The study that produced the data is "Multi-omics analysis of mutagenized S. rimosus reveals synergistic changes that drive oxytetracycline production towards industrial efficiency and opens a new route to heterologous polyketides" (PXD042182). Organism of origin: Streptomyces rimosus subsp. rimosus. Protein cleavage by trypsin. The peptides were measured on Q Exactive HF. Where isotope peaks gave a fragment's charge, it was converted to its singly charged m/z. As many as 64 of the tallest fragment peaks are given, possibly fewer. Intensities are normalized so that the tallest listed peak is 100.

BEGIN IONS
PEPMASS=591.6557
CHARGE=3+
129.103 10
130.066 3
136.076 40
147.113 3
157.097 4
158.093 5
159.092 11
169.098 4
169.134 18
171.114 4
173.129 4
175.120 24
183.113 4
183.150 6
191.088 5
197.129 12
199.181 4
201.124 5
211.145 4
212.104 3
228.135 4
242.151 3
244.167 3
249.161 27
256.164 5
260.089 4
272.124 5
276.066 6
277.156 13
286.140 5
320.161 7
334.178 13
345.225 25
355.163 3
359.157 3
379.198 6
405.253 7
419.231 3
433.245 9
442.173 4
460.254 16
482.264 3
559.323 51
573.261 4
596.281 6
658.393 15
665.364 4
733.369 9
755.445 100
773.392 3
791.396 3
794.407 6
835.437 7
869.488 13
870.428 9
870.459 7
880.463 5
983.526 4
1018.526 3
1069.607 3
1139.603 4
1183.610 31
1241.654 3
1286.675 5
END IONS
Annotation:
175.12 → y1
345.23 → y3
460.25 → y4
559.32 → y5
658.39 → y6
755.45 → y7
869.49 → y8
1069.61 → y10
1241.65 → y12
277.16 → b2
334.18 → b3
433.25 → b4
791.40 → b8
1018.53 → b10
158.09 → y1-NH3
773.39 → b8-H2O
249.16 → a2
405.25 → a4
129.10 → int(GV-CO)
157.10 → int(GV)
169.13 → int(PV-CO)
171.11 → int(AV)
173.13 → int(SL-CO)
183.11 → int(SL-H2O)
197.13 → int(PV)
201.12 → int(SL)
212.10 → int(NP)
228.14 → int(LN)
260.09 → int(GDS)
272.12 → int(VGD)
286.14 → int(VDA)
320.16 → int(YGV)
359.16 → int(VGDS)
419.23 → int(YGVV)
482.26 → int(PVVDA)
136.08 → immonium Y
Suggested sequence: LYGVVGDSLNPVVDAVR - very high
Modifications: none | Formula: C79H129N21O25 | Error: -0.9 ppm | Matched intensity: 74% | Cleavages seen: 13 of 16 | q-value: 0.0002 | Protein match: Pyruvate dehydrogenase (Ubiquinone) (poxB, A0ABY3YVT6) | Position in protein: 22-38 | Observed mass: 1771.945 Da